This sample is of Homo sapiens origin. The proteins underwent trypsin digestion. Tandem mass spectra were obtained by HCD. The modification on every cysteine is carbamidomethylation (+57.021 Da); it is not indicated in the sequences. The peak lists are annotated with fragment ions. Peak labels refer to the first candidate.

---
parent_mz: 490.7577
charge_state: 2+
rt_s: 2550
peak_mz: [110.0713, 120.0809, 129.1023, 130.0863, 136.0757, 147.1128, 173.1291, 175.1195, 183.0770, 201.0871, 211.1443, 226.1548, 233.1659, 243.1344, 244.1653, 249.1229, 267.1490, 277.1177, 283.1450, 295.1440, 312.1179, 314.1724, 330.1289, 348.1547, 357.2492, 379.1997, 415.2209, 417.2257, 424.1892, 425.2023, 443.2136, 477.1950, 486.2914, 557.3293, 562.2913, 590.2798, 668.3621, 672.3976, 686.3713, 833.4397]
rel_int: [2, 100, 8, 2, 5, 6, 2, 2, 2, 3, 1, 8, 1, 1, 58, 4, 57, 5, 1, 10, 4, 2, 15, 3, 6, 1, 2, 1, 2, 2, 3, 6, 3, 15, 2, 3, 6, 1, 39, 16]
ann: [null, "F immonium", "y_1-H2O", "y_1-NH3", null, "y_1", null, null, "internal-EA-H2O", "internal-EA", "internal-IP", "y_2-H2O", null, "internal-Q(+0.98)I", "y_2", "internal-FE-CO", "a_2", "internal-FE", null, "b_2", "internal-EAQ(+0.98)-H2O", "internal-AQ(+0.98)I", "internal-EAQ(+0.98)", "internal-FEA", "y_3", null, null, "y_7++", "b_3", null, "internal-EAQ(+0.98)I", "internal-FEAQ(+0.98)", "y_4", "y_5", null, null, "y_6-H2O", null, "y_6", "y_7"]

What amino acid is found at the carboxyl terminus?
It is lysine (K).

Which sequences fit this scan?
FFEAQ(+0.98)IPK
How sure: 0.99

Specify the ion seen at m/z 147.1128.
The ion at m/z 147.1128 is y_1, corresponding to the last residue (K), charge 1+.

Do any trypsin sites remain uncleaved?
Missed cleavages: none.

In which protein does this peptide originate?
Putative RNA polymerase II subunit B1 CTD phosphatase RPAP2 (RPAP2, Q8IXW5), residues 146 to 153.